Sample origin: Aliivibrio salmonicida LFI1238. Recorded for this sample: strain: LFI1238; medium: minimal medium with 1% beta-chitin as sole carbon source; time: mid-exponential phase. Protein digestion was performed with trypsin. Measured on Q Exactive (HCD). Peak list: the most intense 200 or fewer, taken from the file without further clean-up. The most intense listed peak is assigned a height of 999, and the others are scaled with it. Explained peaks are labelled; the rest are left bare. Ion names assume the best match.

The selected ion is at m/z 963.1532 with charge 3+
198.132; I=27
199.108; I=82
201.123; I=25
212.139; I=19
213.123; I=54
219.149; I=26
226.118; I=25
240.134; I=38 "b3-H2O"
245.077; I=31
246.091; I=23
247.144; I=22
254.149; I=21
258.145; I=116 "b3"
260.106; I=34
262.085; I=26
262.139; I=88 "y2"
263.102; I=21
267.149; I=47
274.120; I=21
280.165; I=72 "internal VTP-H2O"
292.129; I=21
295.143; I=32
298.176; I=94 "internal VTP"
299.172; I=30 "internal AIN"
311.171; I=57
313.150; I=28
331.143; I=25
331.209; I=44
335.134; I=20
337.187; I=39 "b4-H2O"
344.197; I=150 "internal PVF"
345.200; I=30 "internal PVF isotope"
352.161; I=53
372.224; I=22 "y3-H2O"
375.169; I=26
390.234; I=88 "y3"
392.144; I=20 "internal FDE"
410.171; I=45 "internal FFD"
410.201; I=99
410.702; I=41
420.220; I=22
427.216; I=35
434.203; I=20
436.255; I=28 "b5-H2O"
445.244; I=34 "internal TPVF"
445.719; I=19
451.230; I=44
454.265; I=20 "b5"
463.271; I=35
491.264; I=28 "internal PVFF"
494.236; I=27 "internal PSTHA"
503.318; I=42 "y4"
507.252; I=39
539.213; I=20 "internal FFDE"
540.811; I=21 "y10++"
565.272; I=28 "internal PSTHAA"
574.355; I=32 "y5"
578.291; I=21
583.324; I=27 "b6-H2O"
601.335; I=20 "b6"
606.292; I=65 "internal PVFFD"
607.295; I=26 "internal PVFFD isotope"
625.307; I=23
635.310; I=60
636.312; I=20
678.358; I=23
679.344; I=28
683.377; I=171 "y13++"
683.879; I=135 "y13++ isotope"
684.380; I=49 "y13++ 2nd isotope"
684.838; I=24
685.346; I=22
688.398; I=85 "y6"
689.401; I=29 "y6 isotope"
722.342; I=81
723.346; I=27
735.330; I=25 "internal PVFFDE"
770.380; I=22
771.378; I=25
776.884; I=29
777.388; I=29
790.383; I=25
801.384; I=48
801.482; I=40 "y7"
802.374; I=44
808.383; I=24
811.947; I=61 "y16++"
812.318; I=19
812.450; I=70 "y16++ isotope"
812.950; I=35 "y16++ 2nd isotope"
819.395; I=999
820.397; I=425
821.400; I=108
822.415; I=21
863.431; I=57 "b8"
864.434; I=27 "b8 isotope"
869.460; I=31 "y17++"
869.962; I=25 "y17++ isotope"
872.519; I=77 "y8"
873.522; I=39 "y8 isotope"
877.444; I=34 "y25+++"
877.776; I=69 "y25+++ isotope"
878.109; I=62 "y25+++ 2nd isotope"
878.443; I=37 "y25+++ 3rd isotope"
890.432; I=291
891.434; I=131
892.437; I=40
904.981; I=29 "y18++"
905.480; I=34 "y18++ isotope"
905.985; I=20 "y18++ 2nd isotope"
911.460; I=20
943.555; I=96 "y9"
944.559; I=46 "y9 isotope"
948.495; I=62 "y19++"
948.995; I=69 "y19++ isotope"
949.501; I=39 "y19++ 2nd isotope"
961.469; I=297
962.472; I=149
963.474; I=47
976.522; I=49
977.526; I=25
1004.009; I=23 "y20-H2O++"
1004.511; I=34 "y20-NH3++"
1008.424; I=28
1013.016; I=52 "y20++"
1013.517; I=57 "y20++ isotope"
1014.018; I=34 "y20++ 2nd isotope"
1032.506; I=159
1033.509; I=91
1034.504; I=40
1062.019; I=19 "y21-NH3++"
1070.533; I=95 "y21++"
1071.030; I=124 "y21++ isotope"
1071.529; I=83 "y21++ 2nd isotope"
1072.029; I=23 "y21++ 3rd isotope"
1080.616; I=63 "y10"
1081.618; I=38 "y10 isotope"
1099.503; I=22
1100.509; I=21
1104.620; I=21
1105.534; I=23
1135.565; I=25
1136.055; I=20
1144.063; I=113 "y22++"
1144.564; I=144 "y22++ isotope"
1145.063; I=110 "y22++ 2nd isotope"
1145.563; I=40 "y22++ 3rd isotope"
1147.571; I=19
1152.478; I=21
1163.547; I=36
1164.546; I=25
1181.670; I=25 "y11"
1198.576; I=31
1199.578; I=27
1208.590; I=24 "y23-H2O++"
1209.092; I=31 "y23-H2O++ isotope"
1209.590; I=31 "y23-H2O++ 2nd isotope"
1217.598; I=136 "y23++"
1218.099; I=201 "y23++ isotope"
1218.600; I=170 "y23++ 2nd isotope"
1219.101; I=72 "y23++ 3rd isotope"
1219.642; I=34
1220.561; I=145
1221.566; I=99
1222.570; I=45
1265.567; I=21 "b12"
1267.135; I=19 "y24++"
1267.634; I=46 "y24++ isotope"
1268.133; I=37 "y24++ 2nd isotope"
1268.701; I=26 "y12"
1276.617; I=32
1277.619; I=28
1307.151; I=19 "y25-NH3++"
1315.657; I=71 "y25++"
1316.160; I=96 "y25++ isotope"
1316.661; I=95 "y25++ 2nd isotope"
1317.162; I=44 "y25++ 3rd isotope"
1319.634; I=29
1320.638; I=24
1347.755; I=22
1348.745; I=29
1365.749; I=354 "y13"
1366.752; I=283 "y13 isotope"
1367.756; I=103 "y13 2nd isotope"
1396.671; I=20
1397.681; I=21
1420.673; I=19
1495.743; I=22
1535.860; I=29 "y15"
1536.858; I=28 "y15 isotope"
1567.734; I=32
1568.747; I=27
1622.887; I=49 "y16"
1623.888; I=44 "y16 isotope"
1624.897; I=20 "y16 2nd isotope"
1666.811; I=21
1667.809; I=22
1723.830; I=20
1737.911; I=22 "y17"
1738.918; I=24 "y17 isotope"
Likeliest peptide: GVTPVFFDESADSGLPSTHAAINALKDK, 0.99
Monoisotopic mass: 2886.4400 Da
Precursor mass error: -0.8 ppm
Share of listed intensity explained: 51%
Bonds covered: 23 of 27
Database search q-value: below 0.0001
Source protein: Pyruvate kinase (pykA, B6ERK0)
Position in protein: 422-449
Neutral mass: 2886.438 Da
Likely interfering peptide: GNPTVEAEVHLESGFVGMAAAPSGASTGSR (3+, m/z 962.79): y4 420.220, y5 507.252, y6 578.291, y7 635.310, y8 722.342, y9 819.395, y10 890.432, y11 961.469, y12 1032.506, b11 1147.571, y13 1163.547, y14 1220.561, b12 1276.617, y15 1319.634, b14 1420.673, b15 1567.734, b16 1666.811, b17 1723.830